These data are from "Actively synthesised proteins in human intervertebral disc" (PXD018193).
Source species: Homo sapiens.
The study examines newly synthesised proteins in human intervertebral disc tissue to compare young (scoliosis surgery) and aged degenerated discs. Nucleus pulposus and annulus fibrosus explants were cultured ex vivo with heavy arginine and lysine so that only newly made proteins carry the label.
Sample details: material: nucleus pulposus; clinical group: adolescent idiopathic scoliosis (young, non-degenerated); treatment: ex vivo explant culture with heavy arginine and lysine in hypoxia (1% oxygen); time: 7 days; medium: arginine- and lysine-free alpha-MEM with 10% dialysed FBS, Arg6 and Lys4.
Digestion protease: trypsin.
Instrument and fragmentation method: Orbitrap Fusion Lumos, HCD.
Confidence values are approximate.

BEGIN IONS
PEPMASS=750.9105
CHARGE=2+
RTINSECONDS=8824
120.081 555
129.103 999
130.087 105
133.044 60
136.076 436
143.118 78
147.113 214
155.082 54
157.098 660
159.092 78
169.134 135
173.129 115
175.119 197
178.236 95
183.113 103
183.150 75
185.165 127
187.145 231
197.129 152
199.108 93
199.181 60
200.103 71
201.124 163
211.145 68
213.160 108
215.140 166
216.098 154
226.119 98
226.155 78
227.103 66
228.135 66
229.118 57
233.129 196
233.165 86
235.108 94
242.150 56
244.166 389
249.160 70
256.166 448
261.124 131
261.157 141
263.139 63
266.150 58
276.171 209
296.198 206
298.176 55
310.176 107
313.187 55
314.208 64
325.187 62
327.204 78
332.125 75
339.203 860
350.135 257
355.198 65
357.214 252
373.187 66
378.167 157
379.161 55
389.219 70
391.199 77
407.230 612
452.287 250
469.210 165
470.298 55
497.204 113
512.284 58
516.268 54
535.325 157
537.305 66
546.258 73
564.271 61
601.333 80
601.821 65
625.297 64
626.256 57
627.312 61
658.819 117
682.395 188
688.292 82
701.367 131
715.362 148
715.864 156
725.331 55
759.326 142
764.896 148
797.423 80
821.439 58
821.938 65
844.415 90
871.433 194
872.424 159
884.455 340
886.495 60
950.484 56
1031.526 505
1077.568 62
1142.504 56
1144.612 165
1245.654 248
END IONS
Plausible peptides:
* (carb)-IVTLFSDFKPYK 90%
Mods: carbamylation on the N-terminus
Molecular formula: C73H109N15O19
Precursor error: +2.7 ppm
Bonds covered: 11 of 11
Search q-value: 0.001
Species: Homo sapiens
Measured neutral mass: 1499.806 Da
Ion assignments: 147.11 -> y_1 | 310.18 -> y_2 | 407.23 -> y_3 | 535.33 -> y_4 | 682.40 -> y_5 | 797.42 -> y_6 | 884.46 -> y_7 | 1031.53 -> y_8 | 516.27 -> y_8++ | 1144.61 -> y_9 | 1245.65 -> y_10 | 157.10 -> b_1 | 256.17 -> b_2 | 357.21 -> b_3 | 470.30 -> b_4 | 130.09 -> y_1-NH3 | 389.22 -> y_3-H2O | 339.20 -> b_3-H2O | 452.29 -> b_4-H2O | 1077.57 -> b_9-NH3 | 129.10 -> a_1 | 173.13 -> internal-VT-CO | 183.11 -> internal-VT-H2O | 187.15 -> internal-TL-CO | 197.13 -> internal-TL-H2O | 201.12 -> internal-VT | 215.14 -> internal-TL | 226.16 -> internal-KP | 233.13 -> internal-PY-CO | 235.11 -> internal-FS | 261.12 -> internal-PY | 276.17 -> internal-FK | 296.20 -> internal-VTL-H2O | 314.21 -> internal-VTL | 332.13 -> internal-FSD-H2O | 350.14 -> internal-FSD | 391.20 -> internal-DFK | 497.20 -> internal-FSDF | 120.08 -> immonium F | 136.08 -> immonium Y